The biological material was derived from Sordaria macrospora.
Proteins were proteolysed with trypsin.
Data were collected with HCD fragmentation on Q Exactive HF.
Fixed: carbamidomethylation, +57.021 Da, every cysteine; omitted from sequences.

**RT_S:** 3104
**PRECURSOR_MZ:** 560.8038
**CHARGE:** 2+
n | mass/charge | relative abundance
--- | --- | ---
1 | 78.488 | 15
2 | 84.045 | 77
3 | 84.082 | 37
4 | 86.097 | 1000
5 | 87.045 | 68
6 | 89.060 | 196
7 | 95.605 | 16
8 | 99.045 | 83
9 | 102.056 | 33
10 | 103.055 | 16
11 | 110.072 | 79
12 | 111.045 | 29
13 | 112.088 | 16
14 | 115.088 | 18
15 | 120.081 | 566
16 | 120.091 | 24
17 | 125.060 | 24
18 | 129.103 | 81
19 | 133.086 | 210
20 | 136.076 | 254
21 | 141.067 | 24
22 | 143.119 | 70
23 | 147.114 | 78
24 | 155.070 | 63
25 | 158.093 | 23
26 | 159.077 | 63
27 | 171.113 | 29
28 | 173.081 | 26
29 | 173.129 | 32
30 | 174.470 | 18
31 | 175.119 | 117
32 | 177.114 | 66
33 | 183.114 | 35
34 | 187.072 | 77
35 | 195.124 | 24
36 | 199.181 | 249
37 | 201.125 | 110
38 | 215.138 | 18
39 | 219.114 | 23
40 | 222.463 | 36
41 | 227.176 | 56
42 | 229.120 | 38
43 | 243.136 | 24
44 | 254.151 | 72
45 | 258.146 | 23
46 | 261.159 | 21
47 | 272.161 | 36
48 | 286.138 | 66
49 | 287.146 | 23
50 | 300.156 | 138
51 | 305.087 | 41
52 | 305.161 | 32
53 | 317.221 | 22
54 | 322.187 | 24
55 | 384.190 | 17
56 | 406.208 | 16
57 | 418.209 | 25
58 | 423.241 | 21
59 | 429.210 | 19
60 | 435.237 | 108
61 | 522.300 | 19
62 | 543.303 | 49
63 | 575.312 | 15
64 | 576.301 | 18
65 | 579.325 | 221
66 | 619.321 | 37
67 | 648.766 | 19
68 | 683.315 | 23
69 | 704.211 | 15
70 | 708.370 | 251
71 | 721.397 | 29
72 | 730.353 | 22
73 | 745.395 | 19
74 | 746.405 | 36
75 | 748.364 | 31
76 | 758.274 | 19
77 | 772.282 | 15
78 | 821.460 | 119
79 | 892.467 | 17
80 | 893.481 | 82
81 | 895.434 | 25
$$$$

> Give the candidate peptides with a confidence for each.
#1 ADLLEGVTFR (99%)

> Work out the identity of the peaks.
ion	m/z
imm E-H2O	84.045
imm L/I	86.097
imm E	102.056
imm R-NH3	112.088
imm F	120.081
y1-NH3	158.093
a2	159.077
int. VT-CO	173.129
y1	175.119
int. VT-H2O	183.114
b2	187.072
int. LL-CO	199.181
int. VT	201.125
int. LE-CO	215.138
int. LL	227.176
int. DL	229.120
int. LE	243.136
int. GVT	258.146
a3	272.161
int. EGV	286.138
b3	300.156
y2-NH3	305.161
y2	322.187
y3-NH3	406.208
y3	423.241
y4	522.300
y5	579.325
y6	708.370
y7	821.460

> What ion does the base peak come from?
Peak at m/z 86.097, assigned imm L/I: the immonium ion of leucine or isoleucine.

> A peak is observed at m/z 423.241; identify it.
For m/z 423.241, the assignment is y3: the last 3 residues (TFR), charge 1+.

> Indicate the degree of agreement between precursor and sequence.
Error +0.6 ppm vs. calculated m/z 560.8035.